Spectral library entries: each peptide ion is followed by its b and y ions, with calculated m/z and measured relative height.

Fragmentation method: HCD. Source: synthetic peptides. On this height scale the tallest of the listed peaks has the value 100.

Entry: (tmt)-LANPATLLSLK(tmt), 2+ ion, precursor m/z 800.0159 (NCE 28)
```
343.254 : 54 b1
376.276 : 46 y1
414.291 : 54 b2
489.360 : 17 y2
528.334 : 100 b3
536.352 : 3 y8++
576.392 : 30 y3
625.387 : 5 b4
689.476 : 21 y4
696.424 : 11 b5
802.560 : 8 y5
903.608 : 6 y6
910.556 : 7 b7
974.645 : 2 y7
1023.640 : 8 b8
1071.698 : 26 y8
1223.756 : 2 b10
1256.778 : 6 y10
```

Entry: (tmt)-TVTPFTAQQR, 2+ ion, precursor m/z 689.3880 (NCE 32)
```
175.119 : 80 y1
303.178 : 10 y2
331.218 : 52 b1
430.286 : 4 b2
431.236 : 5 y3
502.273 : 10 y4
531.334 : 70 b3
847.442 : 76 y7
876.503 : 62 b6
947.540 : 72 b7
1047.558 : 100 y9
1075.599 : 36 b8
1203.657 : 38 b9
```

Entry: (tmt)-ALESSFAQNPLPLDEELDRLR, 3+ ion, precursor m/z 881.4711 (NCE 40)
```
175.119 : 33 y1
222.656 : 32 y3++
280.169 : 3 y4++
288.203 : 25 y2
301.207 : 32 b1
336.711 : 9 y5++
401.233 : 7 y6++
414.291 : 27 b2
444.304 : 35 y3
465.754 : 29 y7++
523.267 : 4 y8++
543.334 : 44 b3
559.331 : 2 y4
579.809 : 2 y9++
628.336 : 27 y10++
630.366 : 34 b4
672.415 : 4 y5
684.878 : 2 y11++
717.398 : 100 b5
733.404 : 8 y12++
790.426 : 2 y13++
801.458 : 3 y6
864.466 : 65 b6
930.500 : 9 y7
935.504 : 56 b7
1045.527 : 3 y8
1050.540 : 2 y18++
1063.562 : 27 b8
1158.611 : 1 y9
1177.605 : 28 b9
1255.664 : 12 y10
1274.658 : 1 b10
1387.742 : 2 b11
1465.801 : 1 y12
```

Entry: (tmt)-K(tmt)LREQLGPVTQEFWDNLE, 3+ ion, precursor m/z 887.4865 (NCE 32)
```
148.060 : 9 y1
261.145 : 25 y2
375.187 : 4 y3
428.810 : 2 b3++
490.214 : 2 y4
493.332 : 3 b4++
557.361 : 7 b5++
587.428 : 3 b1
613.903 : 9 b6++
642.414 : 15 b7++
676.294 : 5 y5
690.940 : 6 b8++
740.474 : 39 b9++
790.998 : 26 b10++
855.027 : 34 b11++
919.549 : 100 b12++
993.083 : 59 b13++
1086.123 : 8 b14++
1143.636 : 22 b15++
1200.657 : 16 b16++
1226.798 : 1 b6
1283.820 : 1 b7
```